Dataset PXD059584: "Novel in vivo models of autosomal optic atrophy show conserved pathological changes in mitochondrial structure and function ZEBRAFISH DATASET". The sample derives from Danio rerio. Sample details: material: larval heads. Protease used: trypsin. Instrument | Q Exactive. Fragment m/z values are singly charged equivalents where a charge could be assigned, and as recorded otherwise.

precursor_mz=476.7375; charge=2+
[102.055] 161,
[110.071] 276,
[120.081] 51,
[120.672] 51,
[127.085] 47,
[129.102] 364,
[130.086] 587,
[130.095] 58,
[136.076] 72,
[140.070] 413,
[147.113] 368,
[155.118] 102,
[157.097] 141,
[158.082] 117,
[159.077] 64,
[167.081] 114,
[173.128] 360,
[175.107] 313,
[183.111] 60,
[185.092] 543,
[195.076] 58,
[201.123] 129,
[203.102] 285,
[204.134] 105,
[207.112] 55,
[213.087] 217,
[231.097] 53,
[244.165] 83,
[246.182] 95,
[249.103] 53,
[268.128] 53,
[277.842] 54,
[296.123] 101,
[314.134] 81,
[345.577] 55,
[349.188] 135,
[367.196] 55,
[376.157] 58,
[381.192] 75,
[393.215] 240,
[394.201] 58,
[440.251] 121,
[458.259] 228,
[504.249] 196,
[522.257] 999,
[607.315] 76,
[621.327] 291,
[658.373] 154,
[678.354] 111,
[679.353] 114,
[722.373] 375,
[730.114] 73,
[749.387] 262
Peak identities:
| m/z | ion |
|---|---|
| 147.113 | y1 |
| 246.182 | y2 |
| 393.215 | y3 |
| 522.257 | y4 |
| 621.327 | y5 |
| 722.373 | y6 |
| 231.097 | b2 |
| 129.102 | y1-H2O |
| 130.086 | y1-NH3 |
| 458.259 | y4-CH4SO |
| 504.249 | y4-H2O |
| 658.373 | y6-CH4SO |
| 213.087 | b2-H2O |
| 314.134 | b3-H2O |
| 102.055 | a1 |
| 203.102 | a2 |
| 173.128 | internal TV-CO |
| 183.111 | internal TV-H2O |
| 201.123 | internal TV |
Best hit: ETTVEM(ox)VK
Estimated probability: 0.99
Also possible: none close
Modifications: oxidation on M6
Mass error: +2.3 ppm
Bonds covered: 6 of 7
Taxon: Danio rerio
Observed mass: 951.460 Da